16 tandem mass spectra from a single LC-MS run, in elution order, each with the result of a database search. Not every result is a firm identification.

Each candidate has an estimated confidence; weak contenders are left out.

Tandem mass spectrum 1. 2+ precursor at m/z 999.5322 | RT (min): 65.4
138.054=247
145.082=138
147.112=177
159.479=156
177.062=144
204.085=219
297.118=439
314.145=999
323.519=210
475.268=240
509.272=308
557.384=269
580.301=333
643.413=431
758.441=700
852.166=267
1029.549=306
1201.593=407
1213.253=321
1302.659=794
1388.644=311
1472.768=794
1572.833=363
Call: QGQIVAVTGDGVN[+0.9840]DSPALKK (strong, 90%)
Chemical formula: C85H144N24O31 | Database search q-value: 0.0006 | Measured neutral mass: 1997.050 Da
Labelled peaks: 147.112 is y1 | 297.118 is b3-NH3 | 314.145 is b3 | 509.272 is b5-NH3 | 580.301 is b6-NH3 | 643.413 is y6 | 758.441 is y7 | 1029.549 is y10 | 1201.593 is y12 | 1302.659 is y13 | 1472.768 is y15

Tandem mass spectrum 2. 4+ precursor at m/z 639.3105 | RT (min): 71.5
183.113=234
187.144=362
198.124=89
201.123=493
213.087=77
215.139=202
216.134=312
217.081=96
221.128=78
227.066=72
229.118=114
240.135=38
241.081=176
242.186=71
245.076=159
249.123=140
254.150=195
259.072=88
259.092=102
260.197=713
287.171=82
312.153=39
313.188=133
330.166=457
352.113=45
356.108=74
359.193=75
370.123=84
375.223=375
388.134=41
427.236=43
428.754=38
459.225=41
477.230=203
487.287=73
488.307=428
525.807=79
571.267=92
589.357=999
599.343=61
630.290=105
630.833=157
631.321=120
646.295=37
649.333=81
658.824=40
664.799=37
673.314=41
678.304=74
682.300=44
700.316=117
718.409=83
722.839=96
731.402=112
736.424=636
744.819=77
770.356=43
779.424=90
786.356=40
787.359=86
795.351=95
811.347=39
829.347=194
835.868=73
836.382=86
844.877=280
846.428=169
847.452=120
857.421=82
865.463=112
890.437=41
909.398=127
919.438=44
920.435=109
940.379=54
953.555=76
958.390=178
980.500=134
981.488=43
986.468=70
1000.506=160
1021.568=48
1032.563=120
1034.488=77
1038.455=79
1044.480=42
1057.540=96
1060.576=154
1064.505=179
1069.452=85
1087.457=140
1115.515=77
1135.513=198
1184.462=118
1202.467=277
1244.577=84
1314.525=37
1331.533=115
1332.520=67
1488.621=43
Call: VTASKPSKEEEEEEDEFTIDIK via the M+1 peak (very strong, 99%)
Chemical formula: C109H173N25O45 | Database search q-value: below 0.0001 | Measured neutral mass: 2553.213 Da (M+1 peak)
Labelled peaks: 183.113 is b2-H2O | 187.144 is internal TI-CO | 198.124 is internal SK-H2O | 201.123 is b2 | 215.139 is internal TI | 216.134 is internal SK | 217.081 is internal ED-CO | 221.128 is internal FT-CO | 227.066 is internal ED-H2O | 229.118 is internal ID | 241.081 is internal EE-H2O | 242.186 is y2-H2O | 245.076 is internal ED | 249.123 is internal FT | 254.150 is b3-H2O | 259.092 is internal EE | 260.197 is y2 | 287.171 is internal ASK | 312.153 is internal TID-H2O | 313.188 is internal SKP | 330.166 is internal TID | 359.193 is b4 | 370.123 is internal EEE-H2O | 375.223 is y3 | 388.134 is internal EEE | 487.287 is b5 | 488.307 is y4 | 571.267 is y19^4+ | 589.357 is y5 | 700.316 is internal PSKEEE | 718.409 is y6-H2O | 722.839 is b13^2+ | 736.424 is y6 | 787.359 is b14^2+ | 835.868 is b15-H2O^2+ | 844.877 is b15^2+ | 847.452 is y7-H2O | 865.463 is y7 | 909.398 is b16^2+ | 980.500 is y8

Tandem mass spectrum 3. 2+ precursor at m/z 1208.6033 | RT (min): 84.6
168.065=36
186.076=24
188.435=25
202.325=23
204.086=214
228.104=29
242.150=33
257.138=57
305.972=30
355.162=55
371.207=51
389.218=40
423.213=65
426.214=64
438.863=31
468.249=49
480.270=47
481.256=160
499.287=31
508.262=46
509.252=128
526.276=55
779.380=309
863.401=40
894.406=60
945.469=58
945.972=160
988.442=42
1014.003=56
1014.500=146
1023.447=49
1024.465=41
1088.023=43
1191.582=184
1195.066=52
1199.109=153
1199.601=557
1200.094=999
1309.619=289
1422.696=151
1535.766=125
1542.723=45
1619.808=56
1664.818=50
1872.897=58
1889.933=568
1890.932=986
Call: QLFHPEQ[+0.9840]LITGKEDAANNYAR (moderate, 65%); alternatively QLFHPEQLITGKEDAANNYAR via the M+1 peak (very weak, 30%)
Deamidation and a 13C precursor both add about 1 Da.
Measured neutral mass: 2415.192 Da
Labelled peaks (best match): 242.150 is b2 | 371.207 is b3-H2O | 389.218 is b3 | 508.262 is b4-H2O | 509.252 is b4-NH3 | 526.276 is b4 | 779.380 is y7 | 863.401 is b7-H2O | 894.406 is y8 | 945.972 is y17^2+ | 1014.500 is y18^2+ | 1023.447 is y9 | 1088.023 is y19^2+ | 1191.582 is b10-NH3 | 1199.601 is precursor-H2O^2+ | 1200.094 is precursor-NH3^2+ | 1309.619 is y12 | 1422.696 is y13 | 1535.766 is y14 | 1619.808 is b14-H2O | 1664.818 is y15 | 1872.897 is y17-H2O | 1890.932 is y17

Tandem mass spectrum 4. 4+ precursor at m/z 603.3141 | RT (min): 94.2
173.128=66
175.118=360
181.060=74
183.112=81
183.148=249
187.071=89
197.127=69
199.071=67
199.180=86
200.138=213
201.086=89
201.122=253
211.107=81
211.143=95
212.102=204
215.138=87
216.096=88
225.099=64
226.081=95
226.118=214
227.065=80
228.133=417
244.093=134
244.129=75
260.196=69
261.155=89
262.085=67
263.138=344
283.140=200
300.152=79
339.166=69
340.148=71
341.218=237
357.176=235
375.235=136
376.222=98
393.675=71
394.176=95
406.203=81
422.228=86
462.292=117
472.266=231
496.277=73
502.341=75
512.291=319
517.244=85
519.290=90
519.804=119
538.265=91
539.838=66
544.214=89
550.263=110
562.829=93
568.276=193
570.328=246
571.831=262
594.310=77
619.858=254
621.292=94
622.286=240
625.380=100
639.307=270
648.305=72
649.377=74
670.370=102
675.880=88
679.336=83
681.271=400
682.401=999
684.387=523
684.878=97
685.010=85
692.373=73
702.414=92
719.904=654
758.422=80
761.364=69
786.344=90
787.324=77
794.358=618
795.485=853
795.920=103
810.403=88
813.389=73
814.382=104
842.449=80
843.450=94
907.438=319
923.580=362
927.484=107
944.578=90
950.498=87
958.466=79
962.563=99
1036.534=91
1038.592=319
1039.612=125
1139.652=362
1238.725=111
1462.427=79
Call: QDLPNAM[+15.9949]NAAEVTDKLGLHSLR via the M+1 peak (very strong, 98%)
Chemical formula: C101H169N31O35S | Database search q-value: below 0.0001 | Measured neutral mass: 2409.227 Da (M+1 peak)
Labelled peaks: 173.128 is internal VT-CO | 175.118 is y1 | 183.112 is internal VT-H2O | 183.148 is internal LP-CO | 201.086 is internal AE | 201.122 is internal VT | 211.143 is internal LP | 212.102 is internal PN | 216.096 is a2 | 225.099 is internal HS | 226.081 is b2-H2O | 227.065 is b2-NH3 | 244.093 is b2 | 244.129 is internal DK | 262.085 is internal M[+15.9949]N | 283.140 is internal PNA | 300.152 is internal AEV | 339.166 is b3-H2O | 340.148 is b3-NH3 | 357.176 is b3 | 375.235 is y3 | 462.292 is y8^2+ | 512.291 is y4 | 519.804 is y9^2+ | 544.214 is internal PNAM[+15.9949]N | 550.263 is b5-H2O | 568.276 is b5 | 570.328 is y10^2+ | 619.858 is y11^2+ | 621.292 is b6-H2O | 622.286 is b6-NH3 | 625.380 is y5 | 639.307 is b6 | 675.880 is y12-NH3^2+ | 682.401 is y6 | 684.387 is y12^2+ | 685.010 is y19^3+ | 719.904 is y13^2+ | 786.344 is b7 | 795.485 is y7 | 923.580 is y8 | 1038.592 is y9 | 1139.652 is y10 | 1238.725 is y11

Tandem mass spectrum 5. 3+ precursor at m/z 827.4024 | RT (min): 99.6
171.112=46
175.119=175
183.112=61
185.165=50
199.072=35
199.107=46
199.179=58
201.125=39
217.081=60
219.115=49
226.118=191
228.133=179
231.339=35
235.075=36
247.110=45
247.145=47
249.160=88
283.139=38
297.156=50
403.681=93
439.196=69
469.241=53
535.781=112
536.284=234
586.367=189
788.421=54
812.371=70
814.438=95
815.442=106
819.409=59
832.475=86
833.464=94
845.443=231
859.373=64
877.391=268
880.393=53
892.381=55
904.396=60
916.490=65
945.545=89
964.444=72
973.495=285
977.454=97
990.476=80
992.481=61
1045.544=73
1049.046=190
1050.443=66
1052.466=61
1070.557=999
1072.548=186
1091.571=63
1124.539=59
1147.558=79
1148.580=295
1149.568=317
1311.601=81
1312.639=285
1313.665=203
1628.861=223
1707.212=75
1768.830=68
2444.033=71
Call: M[+15.9949]VAGTC[+57.0215]IGAIAMSEPGAGSDLQGIR via the M+2 peak (strong, 90%)
Chemical formula: C101H172N30O36S3 | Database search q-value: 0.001 | Measured neutral mass: 2479.185 Da (M+2 peak)
Labelled peaks: 175.119 is y1 | 183.112 is b2-CH4SO | 219.115 is a2 | 226.118 is internal PGA | 228.133 is internal VAG | 247.110 is b2 | 283.139 is internal PGAG | 535.781 is y11^2+ | 536.284 is y11^2+ isotope | 586.367 is y5 | 788.421 is y7 | 845.443 is y8 | 859.373 is b9-H2O | 877.391 is b9 | 916.490 is y9 | 973.495 is y10 | 990.476 is b10 | 1070.557 is y11

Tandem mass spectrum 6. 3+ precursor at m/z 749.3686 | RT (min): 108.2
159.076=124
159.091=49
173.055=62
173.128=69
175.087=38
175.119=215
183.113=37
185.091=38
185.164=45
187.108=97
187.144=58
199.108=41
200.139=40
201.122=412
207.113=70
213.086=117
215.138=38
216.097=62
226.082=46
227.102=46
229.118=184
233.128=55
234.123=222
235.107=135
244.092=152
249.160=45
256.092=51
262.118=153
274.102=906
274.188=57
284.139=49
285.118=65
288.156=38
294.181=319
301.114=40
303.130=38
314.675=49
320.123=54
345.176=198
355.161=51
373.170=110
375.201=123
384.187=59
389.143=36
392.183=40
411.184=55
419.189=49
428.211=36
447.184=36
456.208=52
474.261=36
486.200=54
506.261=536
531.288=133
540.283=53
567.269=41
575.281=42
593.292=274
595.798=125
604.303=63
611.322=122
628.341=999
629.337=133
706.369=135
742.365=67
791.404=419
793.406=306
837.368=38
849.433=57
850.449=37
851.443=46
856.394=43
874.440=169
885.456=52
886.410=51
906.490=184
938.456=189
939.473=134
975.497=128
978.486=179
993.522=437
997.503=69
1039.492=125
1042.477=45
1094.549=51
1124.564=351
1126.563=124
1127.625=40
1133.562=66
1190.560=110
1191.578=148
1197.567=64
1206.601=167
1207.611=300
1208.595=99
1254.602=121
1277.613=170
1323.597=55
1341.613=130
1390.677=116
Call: DLYSNVVLSGGTTM[+15.9949]YPGIADR via the M+1 peak (very strong, 98%)
Chemical formula: C97H153N25O34S | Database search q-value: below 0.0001 | Measured neutral mass: 2245.084 Da (M+1 peak)
Labelled peaks: 175.119 is y1 | 201.122 is a2 | 216.097 is internal GGT | 229.118 is b2 | 303.130 is internal SGGT | 314.675 is y6^2+ | 392.183 is b3 | 474.261 is y4 | 531.288 is y5 | 611.322 is y6-NH3 | 628.341 is y6 | 791.404 is b7 | 874.440 is y8-CH4SO | 975.497 is y9-CH4SO | 1039.492 is y9 | 1133.562 is y11-CH4SO | 1197.567 is y11 | 1206.601 is b12 | 1207.611 is b12 isotope | 1277.613 is y13-CH4SO | 1323.597 is y13-H2O | 1341.613 is y13

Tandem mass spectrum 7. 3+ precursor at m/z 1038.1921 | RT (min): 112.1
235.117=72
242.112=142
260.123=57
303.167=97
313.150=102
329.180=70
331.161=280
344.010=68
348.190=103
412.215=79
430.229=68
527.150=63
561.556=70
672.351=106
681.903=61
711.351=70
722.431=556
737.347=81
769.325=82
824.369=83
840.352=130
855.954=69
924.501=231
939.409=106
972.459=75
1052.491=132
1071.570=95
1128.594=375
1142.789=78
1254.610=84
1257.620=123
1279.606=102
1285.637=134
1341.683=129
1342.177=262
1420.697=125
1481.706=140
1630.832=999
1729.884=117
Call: TTGAVLDSGDGVTHAVPIYEGFAMPHSIIR via the M+1 peak (strong, 90%)
Chemical formula: C138H215N37O43S | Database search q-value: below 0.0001 | Measured neutral mass: 3111.554 Da (M+1 peak)
Labelled peaks: 235.117 is internal PH | 242.112 is b3-H2O | 260.123 is b3 | 303.167 is a4 | 313.150 is b4-H2O | 329.180 is internal TGAV | 331.161 is b4 | 412.215 is b5-H2O | 430.229 is b5 | 722.431 is y6 | 924.501 is y8 | 1071.570 is y9 | 1128.594 is y10 | 1257.620 is y11 | 1341.683 is y25^2+ | 1342.177 is y25^2+ isotope | 1420.697 is y12 | 1481.706 is b16 | 1630.832 is y14 | 1729.884 is y15

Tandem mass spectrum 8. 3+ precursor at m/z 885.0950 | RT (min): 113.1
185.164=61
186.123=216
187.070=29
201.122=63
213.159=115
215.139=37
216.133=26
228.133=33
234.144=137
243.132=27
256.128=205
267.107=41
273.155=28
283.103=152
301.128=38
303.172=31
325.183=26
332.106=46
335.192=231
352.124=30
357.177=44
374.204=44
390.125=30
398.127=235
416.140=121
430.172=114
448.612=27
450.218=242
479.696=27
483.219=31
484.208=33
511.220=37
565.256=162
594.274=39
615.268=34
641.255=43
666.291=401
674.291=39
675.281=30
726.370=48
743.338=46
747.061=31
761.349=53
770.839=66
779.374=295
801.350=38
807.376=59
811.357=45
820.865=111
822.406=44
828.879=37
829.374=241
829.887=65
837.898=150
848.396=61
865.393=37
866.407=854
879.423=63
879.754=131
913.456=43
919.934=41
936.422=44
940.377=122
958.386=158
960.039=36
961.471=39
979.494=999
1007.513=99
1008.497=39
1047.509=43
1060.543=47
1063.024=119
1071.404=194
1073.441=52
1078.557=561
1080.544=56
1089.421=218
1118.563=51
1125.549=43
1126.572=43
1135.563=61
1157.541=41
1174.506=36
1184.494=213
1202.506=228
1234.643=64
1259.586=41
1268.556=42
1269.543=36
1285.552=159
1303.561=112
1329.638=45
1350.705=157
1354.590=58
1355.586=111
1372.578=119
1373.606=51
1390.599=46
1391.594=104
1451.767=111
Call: EGNDLYHEMITSK[+57.0215]VISLTDDTSK (moderate, 75%); alternatively none of these (very weak, 25%)
Measured neutral mass: 2652.263 Da
Labelled peaks: 185.164 is internal VI-CO | 187.070 is b2 | 201.122 is internal IS | 213.159 is internal VI | 215.139 is internal IT | 216.133 is y2-H2O | 234.144 is y2 | 267.107 is internal HE | 273.155 is internal SK[+57.0215] | 283.103 is b3-H2O | 301.128 is internal YH | 332.106 is internal TDD | 335.192 is y3 | 374.204 is internal TSK[+57.0215] | 398.127 is b4-H2O | 416.140 is b4 | 430.172 is internal YHE | 450.218 is y4 | 479.696 is b8^2+ | 511.220 is b5-H2O | 666.291 is y6 | 726.370 is y13^2+ | 779.374 is y7 | 828.879 is b14-H2O^2+ | 829.374 is b14-NH3^2+ | 837.898 is b14^2+ | 848.396 is y8-H2O | 866.407 is y8 | 879.423 is precursor-NH3^3+ | 879.754 is precursor-NH3^3+ isotope | 940.377 is b8-H2O | 958.386 is b8 | 961.471 is y9-H2O | 979.494 is y9 | 1060.543 is y10-H2O | 1063.024 is y18^2+ | 1071.404 is b9-H2O | 1078.557 is y10 | 1089.421 is b9 | 1184.494 is b10-H2O | 1202.506 is b10 | 1285.552 is b11-H2O | 1303.561 is b11 | 1350.705 is y12 | 1372.578 is b12-H2O | 1390.599 is b12 | 1451.767 is y13

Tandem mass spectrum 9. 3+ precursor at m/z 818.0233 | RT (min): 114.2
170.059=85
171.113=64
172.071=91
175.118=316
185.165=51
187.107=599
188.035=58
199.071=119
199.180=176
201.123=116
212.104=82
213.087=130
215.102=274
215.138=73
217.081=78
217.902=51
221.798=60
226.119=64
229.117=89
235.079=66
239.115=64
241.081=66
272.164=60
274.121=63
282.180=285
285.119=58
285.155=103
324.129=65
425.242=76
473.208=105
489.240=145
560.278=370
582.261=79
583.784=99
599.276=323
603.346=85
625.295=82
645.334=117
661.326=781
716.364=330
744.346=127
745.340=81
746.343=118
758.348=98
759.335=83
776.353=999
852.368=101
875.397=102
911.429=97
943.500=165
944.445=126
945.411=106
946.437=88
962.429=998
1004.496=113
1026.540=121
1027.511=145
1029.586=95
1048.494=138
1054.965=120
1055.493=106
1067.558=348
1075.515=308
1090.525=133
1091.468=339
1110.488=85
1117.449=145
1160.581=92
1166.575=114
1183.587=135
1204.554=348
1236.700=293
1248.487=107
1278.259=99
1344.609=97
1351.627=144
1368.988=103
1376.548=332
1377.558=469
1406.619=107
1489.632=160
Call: DVEADGEHYTMQIWDTAGQER via the M+1 peak (very strong, 98%)
Chemical formula: C103H151N29O39S | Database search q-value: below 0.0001 | Measured neutral mass: 2451.048 Da (M+1 peak)
Labelled peaks: 175.118 is y1 | 187.107 is a2 | 199.071 is internal DT-H2O | 201.123 is internal VE-CO | 215.102 is b2 | 217.081 is internal DT | 229.117 is internal VE | 324.129 is internal GEH | 473.208 is y8-NH3^2+ | 489.240 is y4 | 560.278 is y5 | 661.326 is y6 | 758.348 is y7-H2O | 759.335 is y7-NH3 | 776.353 is y7 | 945.411 is y8-NH3 | 962.429 is y8 | 1075.515 is y9 | 1117.449 is b10 | 1248.487 is b11 | 1376.548 is b12 | 1377.558 is b12 isotope | 1489.632 is b13

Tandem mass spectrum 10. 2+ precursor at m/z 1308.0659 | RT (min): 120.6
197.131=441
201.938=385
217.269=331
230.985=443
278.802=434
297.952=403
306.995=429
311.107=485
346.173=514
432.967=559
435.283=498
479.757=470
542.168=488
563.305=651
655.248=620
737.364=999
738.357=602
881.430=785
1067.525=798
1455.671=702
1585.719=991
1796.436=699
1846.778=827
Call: LC[+57.0215]YM[+15.9949]ALDFEQEMSTAASSSSLEK via the M+1 peak (strong, 90%)
Chemical formula: C109H172N26O42S3 | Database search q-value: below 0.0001 | Measured neutral mass: 2614.117 Da (M+1 peak)
Labelled peaks: 563.305 is y5 | 655.248 is b5 | 737.364 is y7 | 1067.525 is y11 | 1455.671 is y14 | 1846.778 is y17

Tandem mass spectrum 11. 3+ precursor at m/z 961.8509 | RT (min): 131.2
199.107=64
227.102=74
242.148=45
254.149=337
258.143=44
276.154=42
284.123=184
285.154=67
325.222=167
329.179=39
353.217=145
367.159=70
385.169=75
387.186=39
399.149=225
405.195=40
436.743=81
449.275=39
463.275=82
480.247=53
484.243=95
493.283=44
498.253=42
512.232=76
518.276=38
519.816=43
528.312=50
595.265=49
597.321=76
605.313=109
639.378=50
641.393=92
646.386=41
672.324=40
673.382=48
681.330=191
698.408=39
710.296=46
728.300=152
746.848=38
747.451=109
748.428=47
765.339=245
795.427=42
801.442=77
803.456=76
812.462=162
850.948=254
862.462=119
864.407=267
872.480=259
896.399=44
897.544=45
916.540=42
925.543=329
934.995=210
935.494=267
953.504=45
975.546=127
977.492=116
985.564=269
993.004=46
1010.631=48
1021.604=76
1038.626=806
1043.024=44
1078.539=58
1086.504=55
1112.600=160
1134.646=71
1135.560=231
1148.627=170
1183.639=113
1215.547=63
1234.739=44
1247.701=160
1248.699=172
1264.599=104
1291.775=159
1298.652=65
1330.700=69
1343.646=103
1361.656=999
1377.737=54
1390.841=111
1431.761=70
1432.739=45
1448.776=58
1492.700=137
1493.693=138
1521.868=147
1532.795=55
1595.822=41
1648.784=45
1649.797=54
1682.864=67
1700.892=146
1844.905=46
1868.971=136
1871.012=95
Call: KASLQIGNILPVGVMPEGTIVC[+57.0215]SLEEK via the M+1 peak (very strong, 99%)
Chemical formula: C126H216N32O40S2 | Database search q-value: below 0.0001 | Measured neutral mass: 2882.531 Da (M+1 peak)
Labelled peaks: 199.107 is internal PE-CO | 227.102 is internal PE | 242.148 is internal LQ | 254.149 is internal PVG | 258.143 is y2-H2O | 276.154 is y2 | 284.123 is internal PEG | 285.154 is internal IGN | 329.179 is internal SLQ | 353.217 is internal PVGV | 385.169 is internal PEGT | 387.186 is y3-H2O | 405.195 is y3 | 463.275 is b9^2+ | 480.247 is y8-H2O^2+ | 498.253 is internal PEGTI | 518.276 is y4 | 519.816 is b10^2+ | 528.312 is b5 | 597.321 is internal PEGTIV | 605.313 is y5 | 641.393 is b6 | 646.386 is b13^2+ | 672.324 is y12-H2O^2+ | 681.330 is y12^2+ | 698.408 is b7 | 746.848 is y13^2+ | 765.339 is y6 | 795.427 is b8-NH3 | 812.462 is b8 | 864.407 is y7 | 897.544 is a9 | 925.543 is b9 | 977.492 is y8 | 1010.631 is a10 | 1021.604 is b10-NH3 | 1038.626 is b10 | 1078.539 is y9 | 1135.560 is y10 | 1234.739 is b12 | 1264.599 is y11 | 1291.775 is b13 | 1343.646 is y12-H2O | 1361.656 is y12 | 1390.841 is b14 | 1492.700 is y13 | 1493.693 is y13 isotope | 1521.868 is b15 | 1648.784 is y15 | 1649.797 is y15 isotope | 1844.905 is y17

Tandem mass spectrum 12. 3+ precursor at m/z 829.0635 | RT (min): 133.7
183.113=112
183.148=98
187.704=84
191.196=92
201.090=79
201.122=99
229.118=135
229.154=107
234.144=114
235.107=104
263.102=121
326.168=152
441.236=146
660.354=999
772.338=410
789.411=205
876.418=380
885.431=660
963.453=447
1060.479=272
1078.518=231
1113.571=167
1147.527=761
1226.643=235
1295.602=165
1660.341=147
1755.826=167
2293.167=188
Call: KVDNDEALFDFLNSSEPLDTSK via the M+1 peak (strong, 85%); alternatively none of these (very weak, 15%)
Chemical formula: C108H166N26O41 | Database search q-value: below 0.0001 | Measured neutral mass: 2484.169 Da (M+1 peak)
Labelled peaks: 201.122 is internal LD-CO | 229.118 is internal LD | 234.144 is y2 | 235.107 is internal FD-CO | 263.102 is internal FD | 326.168 is b3-NH3 | 660.354 is y6 | 772.338 is b7 | 789.411 is y7 | 876.418 is y8 | 885.431 is b8 | 963.453 is y9 | 1060.479 is y10-NH3 | 1147.527 is b10

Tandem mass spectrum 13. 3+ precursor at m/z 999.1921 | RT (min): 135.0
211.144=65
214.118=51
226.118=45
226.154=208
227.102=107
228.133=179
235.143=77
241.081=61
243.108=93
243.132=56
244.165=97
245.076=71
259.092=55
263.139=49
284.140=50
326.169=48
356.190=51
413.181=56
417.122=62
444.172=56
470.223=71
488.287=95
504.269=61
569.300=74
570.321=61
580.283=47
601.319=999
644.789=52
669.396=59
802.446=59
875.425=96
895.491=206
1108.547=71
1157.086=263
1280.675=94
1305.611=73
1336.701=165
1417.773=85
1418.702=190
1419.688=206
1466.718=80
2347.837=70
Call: INVNQIPLVNEDDLHSNALPEVFYIK via the M+1 peak (strong, 90%)
Chemical formula: C136H212N34O42 | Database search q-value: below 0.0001 | Measured neutral mass: 2994.554 Da (M+1 peak)
Labelled peaks: 228.133 is b2 | 326.169 is internal PEV | 356.190 is internal NQI | 569.300 is b5 | 570.321 is y4 | 669.396 is y5 | 895.491 is y7 | 1108.547 is y19^2+ | 1157.086 is y20^2+ | 1280.675 is y11

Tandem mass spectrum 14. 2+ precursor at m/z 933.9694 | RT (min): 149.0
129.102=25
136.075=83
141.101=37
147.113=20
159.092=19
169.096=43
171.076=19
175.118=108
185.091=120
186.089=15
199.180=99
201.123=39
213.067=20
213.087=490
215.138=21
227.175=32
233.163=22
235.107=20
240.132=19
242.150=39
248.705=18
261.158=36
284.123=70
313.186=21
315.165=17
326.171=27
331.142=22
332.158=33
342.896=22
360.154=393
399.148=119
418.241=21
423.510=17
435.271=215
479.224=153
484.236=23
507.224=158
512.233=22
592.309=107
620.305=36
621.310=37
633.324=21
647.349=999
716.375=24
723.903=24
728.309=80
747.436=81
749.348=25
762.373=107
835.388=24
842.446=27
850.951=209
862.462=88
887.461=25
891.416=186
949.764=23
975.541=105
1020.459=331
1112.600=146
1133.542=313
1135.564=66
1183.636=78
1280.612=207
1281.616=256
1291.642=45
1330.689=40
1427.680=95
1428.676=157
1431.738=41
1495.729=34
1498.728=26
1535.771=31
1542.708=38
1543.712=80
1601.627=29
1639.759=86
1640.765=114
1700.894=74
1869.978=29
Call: LLPDFFLEEDPDFLR via the M+1 peak (very strong, 99%)
Chemical formula: C89H128N18O26 | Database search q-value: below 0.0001 | Measured neutral mass: 1865.924 Da (M+1 peak)
Labelled peaks: 175.118 is y1 | 199.180 is a2 | 227.175 is b2 | 326.171 is internal LPD | 360.154 is internal PDF | 418.241 is y3-NH3 | 435.271 is y3 | 507.224 is internal PDFF | 620.305 is internal PDFFL | 621.310 is internal PDFFL isotope | 647.349 is y5 | 749.348 is internal PDFFLE | 762.373 is y6 | 891.416 is y7 | 1020.459 is y8 | 1133.542 is y9 | 1280.612 is y10 | 1281.616 is y10 isotope | 1427.680 is y11 | 1428.676 is y11 isotope | 1542.708 is y12 | 1543.712 is y12 isotope | 1639.759 is y13 | 1640.765 is y13 isotope

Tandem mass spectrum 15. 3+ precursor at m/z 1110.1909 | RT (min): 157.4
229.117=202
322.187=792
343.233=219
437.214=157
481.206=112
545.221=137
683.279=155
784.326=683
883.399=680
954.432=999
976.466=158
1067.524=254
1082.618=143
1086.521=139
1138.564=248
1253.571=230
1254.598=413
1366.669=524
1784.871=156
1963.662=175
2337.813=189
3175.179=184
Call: EKM[+15.9949]DLIDLEDESIDAEVLDALAVTMDDFR via the M+1 peak (strong, 90%)
Chemical formula: C141H227N33O55S2 | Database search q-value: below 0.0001 | Measured neutral mass: 3327.551 Da (M+1 peak)
Labelled peaks: 229.117 is internal DL | 322.187 is y2 | 437.214 is y3 | 683.279 is y5 | 784.326 is y6 | 883.399 is y7 | 954.432 is y8 | 1067.524 is y9 | 1138.564 is y10 | 1253.571 is y11 | 1366.669 is y12

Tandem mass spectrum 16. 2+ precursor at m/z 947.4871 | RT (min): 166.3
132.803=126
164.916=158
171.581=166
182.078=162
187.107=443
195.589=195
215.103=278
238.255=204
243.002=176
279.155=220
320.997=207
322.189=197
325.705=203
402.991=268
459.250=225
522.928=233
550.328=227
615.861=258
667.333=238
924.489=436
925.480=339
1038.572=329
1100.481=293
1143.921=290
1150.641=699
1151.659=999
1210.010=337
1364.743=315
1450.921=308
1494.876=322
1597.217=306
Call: DVEGQDVLLFIDN[+0.9840]IFR (moderate, 75%); alternatively none of these (very weak, 25%)
Measured neutral mass: 1892.960 Da
Labelled peaks: 187.107 is a2 | 215.103 is b2 | 322.189 is y2 | 925.480 is y7 | 1038.572 is y8 | 1151.659 is y9

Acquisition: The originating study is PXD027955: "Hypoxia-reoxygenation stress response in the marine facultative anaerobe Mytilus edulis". Species: Mytilus edulis. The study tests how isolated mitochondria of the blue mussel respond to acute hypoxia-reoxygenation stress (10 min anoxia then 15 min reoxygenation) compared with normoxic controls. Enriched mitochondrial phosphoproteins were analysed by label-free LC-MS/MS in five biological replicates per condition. Sample conditions: material: digestive gland mitochondria; extract: phosphoprotein enrichment; treatment: hypoxia-reoxygenation (10 min anoxia, 15 min reoxygenation). Protein cleavage by trypsin. Measurements were performed with Q Exactive as the instrument.